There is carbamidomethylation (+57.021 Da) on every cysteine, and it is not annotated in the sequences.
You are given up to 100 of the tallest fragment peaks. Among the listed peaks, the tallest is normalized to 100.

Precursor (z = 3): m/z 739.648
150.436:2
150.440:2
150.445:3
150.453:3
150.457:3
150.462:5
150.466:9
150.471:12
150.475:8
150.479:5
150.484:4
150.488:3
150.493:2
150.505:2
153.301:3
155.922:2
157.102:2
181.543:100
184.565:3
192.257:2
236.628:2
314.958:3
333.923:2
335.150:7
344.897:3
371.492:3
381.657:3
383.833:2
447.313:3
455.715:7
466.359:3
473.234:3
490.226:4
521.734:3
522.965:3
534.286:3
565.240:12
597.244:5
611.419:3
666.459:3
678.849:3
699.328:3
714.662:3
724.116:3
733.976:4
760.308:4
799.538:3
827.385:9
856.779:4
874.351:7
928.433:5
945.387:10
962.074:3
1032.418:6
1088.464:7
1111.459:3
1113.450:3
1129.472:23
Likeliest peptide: M(ox)GPHIFQTCPSANYFDCR (confidence 85%); MGP(ox)HIFQTCPSANYFDCR (confidence 5%); MGPH(ox)IFQTCPSANYFDCR (confidence 5%)
Modified residues: oxidation on M1; Elemental formula: C95H137N27O29S3; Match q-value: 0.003; Precursor neutral mass: 2215.922 Da; Stretches of unproven order: M1-F6, F15-D16, C17-R18
Labelled peaks, taking the likeliest candidate: 335.15 = y2 | 455.72 = b8-18^2 | 565.24 = y9^2 | 597.24 = y4 | 699.33 = b6 | 733.98 = precursor-17^3 | 760.31 = y5 | 827.39 = b7 | 874.35 = y6 | 928.43 = b8 | 945.39 = y7 | 1032.42 = y8 | 1088.46 = b9 | 1111.46 = y9-18 | 1129.47 = y9

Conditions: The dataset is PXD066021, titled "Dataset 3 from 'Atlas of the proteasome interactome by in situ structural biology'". Origin (species): Homo sapiens. Sample conditions: strain: HCT116; material: cells; genotype: RPN11 biotin-TEV tagged knock-in; treatment: in situ SDA UV crosslinking. The digestion used trypsin. Run on Orbitrap Eclipse.